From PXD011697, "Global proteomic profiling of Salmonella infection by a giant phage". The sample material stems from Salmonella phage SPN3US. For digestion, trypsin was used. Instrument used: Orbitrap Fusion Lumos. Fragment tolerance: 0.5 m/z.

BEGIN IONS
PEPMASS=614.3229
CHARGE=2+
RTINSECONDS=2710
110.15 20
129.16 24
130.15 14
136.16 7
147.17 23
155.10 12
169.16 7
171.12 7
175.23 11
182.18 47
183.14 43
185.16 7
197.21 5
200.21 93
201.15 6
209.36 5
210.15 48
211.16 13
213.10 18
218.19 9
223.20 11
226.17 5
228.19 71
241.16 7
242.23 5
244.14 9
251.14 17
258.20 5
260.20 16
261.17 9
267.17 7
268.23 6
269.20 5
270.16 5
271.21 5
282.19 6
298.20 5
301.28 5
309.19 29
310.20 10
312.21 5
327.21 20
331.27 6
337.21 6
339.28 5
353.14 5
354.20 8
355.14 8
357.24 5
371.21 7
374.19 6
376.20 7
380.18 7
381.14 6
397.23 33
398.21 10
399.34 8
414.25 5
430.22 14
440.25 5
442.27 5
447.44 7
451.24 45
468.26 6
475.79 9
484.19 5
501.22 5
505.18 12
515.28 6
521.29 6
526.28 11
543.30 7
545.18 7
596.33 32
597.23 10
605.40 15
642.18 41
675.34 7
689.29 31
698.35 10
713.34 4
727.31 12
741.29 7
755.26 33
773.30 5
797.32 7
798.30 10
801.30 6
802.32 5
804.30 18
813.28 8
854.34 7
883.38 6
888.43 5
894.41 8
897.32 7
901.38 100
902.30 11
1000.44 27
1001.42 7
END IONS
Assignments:
147.17: y1 +K
260.20: y2 +L
397.23: y3 +H
526.28: y4 +E
689.29: y5 +Y
804.30: y6 +D
901.38: y7 +P
451.24: y7²⁺
1000.44: y8 +V
228.19: b2 +QV
327.21: b3 +V
129.16: y1-H2O
380.18: y3-NH3
883.38: y7-H2O
210.15: b2-H2O
309.19: b3-H2O
521.29: b5-H2O
813.28: b7-H2O
200.21: a2
605.40: parent-H2O²⁺
110.15: immonium H
136.16: immonium Y
398.21: y3+i
902.30: y7+i
1001.42: y8+i
Ranked matches:
- QVVPDYEHLK (prob. 99%)
Chemical formula: C56H86N14O17 | Calculated monoisotopic mass: 1226.6295 Da | Error: +1.4 ppm | Explained intensity: 49% | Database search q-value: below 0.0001 | Stretches of unproven order: Q1-V2